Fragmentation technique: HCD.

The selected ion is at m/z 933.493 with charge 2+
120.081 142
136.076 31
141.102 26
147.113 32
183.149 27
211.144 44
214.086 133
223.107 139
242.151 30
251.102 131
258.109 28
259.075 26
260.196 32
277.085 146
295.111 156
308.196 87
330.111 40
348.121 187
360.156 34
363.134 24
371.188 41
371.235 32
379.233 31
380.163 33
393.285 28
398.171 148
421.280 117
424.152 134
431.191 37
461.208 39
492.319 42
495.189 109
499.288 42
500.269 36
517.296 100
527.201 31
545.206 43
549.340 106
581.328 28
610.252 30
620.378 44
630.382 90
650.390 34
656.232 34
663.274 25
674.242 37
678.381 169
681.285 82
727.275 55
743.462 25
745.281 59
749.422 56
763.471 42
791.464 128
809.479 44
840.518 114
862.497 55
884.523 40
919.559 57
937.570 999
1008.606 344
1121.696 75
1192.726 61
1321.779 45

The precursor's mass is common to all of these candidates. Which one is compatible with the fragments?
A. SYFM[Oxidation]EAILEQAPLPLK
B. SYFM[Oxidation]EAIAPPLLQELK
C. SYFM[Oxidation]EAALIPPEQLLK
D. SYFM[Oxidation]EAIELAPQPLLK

(B)
In terms of matched b and y ions, the counts are 11 for A, 16 for B, 12 for C and 11 for D.

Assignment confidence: almost certain
Fragment annotation:
m/z 937.570: y8
m/z 1008.606: y9
m/z 348.121: int(M[Oxidation]EA)
m/z 678.381: int(PPLLQE)
m/z 295.111: int(FM[Oxidation])
m/z 398.171: b3
m/z 277.085: int(M[Oxidation]E)
m/z 120.081: F immonium
m/z 223.107: a2
m/z 424.152: int(FM[Oxidation]E)
m/z 251.102: b2
m/z 421.280: int(PPLL)
m/z 840.518: y7
m/z 495.189: int(FM[Oxidation]EA)
m/z 549.340: int(PPLLQ)
m/z 517.296: y4
m/z 630.382: y5
m/z 308.196: int(PPL)
m/z 681.285: b6-CH4SO
m/z 1121.696: y10
m/z 1192.726: y11
m/z 745.281: b6
m/z 919.559: y8-H2O
m/z 727.275: b6-H2O
m/z 1321.779: y12
m/z 211.144: int(PL)
m/z 545.206: b4
m/z 499.288: y4-H2O
m/z 330.111: int(M[Oxidation]EA-H2O)
m/z 461.208: int(M[Oxidation]EAI)
m/z 674.242: b5
m/z 500.269: y4-NH3
m/z 656.232: b5-H2O
m/z 380.163: b3-H2O
m/z 147.113: y1
m/z 260.196: y2
m/z 379.233: int(IAPP)
m/z 136.076: Y immonium
m/z 610.252: b5-CH4SO
m/z 242.151: int(LQ)
m/z 581.328: int(PLLQE)
m/z 258.109: int(QE)
m/z 183.149: int(PL-CO)
m/z 259.075: int(M[Oxidation]E-H2O)
m/z 743.462: y6